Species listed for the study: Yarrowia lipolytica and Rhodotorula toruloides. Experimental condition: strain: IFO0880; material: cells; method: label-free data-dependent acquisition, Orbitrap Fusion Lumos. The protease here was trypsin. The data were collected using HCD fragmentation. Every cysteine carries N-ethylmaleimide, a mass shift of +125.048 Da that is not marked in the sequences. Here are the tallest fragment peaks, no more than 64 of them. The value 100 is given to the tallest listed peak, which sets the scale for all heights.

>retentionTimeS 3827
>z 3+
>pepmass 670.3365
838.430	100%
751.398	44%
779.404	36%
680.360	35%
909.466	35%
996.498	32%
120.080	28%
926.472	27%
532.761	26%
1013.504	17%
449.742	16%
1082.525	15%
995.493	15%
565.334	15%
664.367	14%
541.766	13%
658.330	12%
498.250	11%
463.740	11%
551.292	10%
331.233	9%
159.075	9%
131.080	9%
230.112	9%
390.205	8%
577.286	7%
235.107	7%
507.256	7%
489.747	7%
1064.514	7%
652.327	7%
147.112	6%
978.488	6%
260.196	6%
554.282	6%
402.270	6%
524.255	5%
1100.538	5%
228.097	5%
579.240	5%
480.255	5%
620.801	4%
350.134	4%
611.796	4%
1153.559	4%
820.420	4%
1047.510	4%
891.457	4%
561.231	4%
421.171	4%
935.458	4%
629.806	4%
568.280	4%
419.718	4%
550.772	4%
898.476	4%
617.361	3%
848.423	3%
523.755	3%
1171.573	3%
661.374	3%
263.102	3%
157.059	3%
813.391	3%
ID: TQIHAIDFSSASADYAALK
Conf.: near certain
Also possible: none in contention
PTMs: none; Theoretical neutral mass: 2007.9902 Da; Mass error: -1.2 ppm; Share of listed intensity explained: 81%; Cleavages seen: 15 of 18
Marked peaks: imm. F 120.080, internal SA-CO 131.080, y1 147.112, internal SA 159.075, b2 230.112, internal FS 235.107, y2 260.196, internal DF 263.102, y3 331.233, internal DFS 350.134, b7^2+ 390.205, y4 402.270, y8^2+ 419.718, internal ADYA 421.171, b8^2+ 463.740, b4 480.255, y10-H2O^2+ 489.747, b9-H2O^2+ 498.250, b9^2+ 507.256, b10-H2O^2+ 541.766, b10^2+ 550.772, b5 551.292, y5 565.334, b11-H2O^2+ 577.286, b12-H2O^2+ 620.801, b12^2+ 629.806, y6 680.360, y7 751.398, b7 779.404, y8-H2O 820.420, y8 838.430, y9-H2O 891.457, a8 898.476, y9 909.466, b8 926.472, y10-H2O 978.488, b9-H2O 995.493, y10 996.498, b9 1013.504, b10-H2O 1082.525, b10 1100.538, b11-H2O 1153.559, b11 1171.573